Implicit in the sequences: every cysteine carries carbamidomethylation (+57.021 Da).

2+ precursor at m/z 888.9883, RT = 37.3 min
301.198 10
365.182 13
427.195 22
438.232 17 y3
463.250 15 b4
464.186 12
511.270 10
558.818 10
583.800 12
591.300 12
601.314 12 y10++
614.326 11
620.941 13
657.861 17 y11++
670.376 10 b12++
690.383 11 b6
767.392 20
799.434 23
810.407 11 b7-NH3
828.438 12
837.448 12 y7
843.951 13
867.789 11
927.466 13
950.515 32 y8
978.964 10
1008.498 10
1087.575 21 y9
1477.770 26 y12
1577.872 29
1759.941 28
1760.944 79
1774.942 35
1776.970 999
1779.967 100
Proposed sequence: TVVYLNHLASQIYQK (prob. 0.90)
Bonds covered: 7 of 14
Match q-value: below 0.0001
Taxon: Flavobacterium johnsoniae
Measured neutral mass: 1775.962 Da
Order taken from the database: T1-V3, A9-I12, Y13-K15

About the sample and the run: Sample organism: Flavobacterium johnsoniae. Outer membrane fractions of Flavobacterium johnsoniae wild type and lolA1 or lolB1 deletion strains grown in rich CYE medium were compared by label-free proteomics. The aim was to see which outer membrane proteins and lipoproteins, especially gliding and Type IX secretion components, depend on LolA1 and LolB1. Digested with trypsin. Acquisition instrument: timsTOF Pro.